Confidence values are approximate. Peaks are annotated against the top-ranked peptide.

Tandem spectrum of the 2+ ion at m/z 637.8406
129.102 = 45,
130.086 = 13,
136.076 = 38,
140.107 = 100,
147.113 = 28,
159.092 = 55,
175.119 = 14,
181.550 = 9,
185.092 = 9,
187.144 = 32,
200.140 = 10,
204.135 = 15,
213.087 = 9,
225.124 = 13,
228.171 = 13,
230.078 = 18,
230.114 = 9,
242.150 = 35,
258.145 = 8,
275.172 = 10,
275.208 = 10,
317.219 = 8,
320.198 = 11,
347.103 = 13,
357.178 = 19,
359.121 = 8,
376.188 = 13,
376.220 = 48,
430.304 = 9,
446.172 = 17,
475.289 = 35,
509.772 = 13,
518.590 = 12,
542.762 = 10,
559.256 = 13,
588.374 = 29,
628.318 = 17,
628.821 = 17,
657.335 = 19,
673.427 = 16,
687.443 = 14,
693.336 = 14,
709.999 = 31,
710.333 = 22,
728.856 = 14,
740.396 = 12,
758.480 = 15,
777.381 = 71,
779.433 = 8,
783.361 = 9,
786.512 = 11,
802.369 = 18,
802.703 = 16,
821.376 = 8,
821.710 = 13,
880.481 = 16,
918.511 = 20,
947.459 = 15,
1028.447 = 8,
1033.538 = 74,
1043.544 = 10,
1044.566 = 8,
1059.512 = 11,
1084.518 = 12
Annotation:
m/z 1033.54: y9
m/z 376.22: y3
m/z 129.10: y1-18
m/z 242.15: b2
m/z 475.29: y4
m/z 588.37: y5
m/z 147.11: y1
m/z 918.51: y8
m/z 357.18: b3
m/z 446.17: int DC(+57.02)AV
m/z 758.48: y7
m/z 687.44: y6
m/z 347.10: int DC(+57.02)A
m/z 225.12: b2-17
m/z 130.09: y1-17
m/z 275.17: y2
m/z 258.15: y2-17
Leading candidate: GK(+56.03)DC(+57.02)AVIVTQK
Confidence: 0.90
Formula: C54H95N15O18S | Monoisotopic mass: 1273.6700 Da | Matched intensity: 34% | Bonds covered: 9 of 10 | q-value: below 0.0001 | Protein match: Proteasome subunit alpha type-6 (PSMA6, P60900)

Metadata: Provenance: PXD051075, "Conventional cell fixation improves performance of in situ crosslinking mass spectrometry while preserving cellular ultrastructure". Species listed for the study: Escherichia coli and Homo sapiens. Experimental condition: strain: A549; material: cells; treatment: 4% formaldehyde fixation; dose: 1 mM labeling reagent; time: 30 min labeling; medium: Ham's F-12K with 10% FBS. enzyme=trypsin. The mass spectrometer used was Orbitrap Eclipse, with HCD as the fragmentation method.